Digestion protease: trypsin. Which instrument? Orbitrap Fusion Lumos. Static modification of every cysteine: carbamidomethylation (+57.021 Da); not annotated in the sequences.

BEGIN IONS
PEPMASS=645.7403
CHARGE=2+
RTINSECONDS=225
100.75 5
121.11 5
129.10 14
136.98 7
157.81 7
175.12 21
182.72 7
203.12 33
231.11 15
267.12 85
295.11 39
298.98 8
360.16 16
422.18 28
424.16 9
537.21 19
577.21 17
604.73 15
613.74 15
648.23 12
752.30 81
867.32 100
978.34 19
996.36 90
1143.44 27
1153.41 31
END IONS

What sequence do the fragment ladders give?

Precursor m/z = 645.7403, charge = 2+, neutral mass = 1289.466 Da.

We read the y series from the C-terminus, starting from water plus a proton (19.018):
y1 175.12: +156.10 = R
y3 422.18: +247.06 = maybe C(+57.02) + S; order not shown
y4 537.21: +115.03 = D
y6 752.30: +215.09 = maybe N + T, or Q + S; order not shown
y7 867.32: +115.02 = D
y8 996.36: +129.04 = E
y9 1143.44: +147.08 = F
From: last y ion; to: whole peptide (MH+); difference: 147.03 = M(+15.99)

b series, read from the N-terminus, starting from a proton (1.007):
b2 295.11: +294.10 = maybe F + M(+15.99), or M + Y; order not shown
b3 424.16: +129.05 = E

These singly charged ions give only part of the sequence: M[+15.9949]FED[gap 215.09]D[gap 247.06]R.

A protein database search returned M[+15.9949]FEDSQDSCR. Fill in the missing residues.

- SQ: calculated 215.091, observed 215.09
- SC[+57.0215]: calculated 247.063, observed 247.06
Peptide mass: 1289.465 Da (calculated).

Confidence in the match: 99%
What each peak is:
- 175.12: y1
- 231.11: b2-CH4SO
- 267.12: a2
- 295.11: b2
- 360.16: b3-CH4SO
- 422.18: y3
- 424.16: b3
- 537.21: y4
- 648.23: y5-NH3
- 752.30: y6
- 867.32: y7
- 978.34: y8-H2O
- 996.36: y8
- 1143.44: y9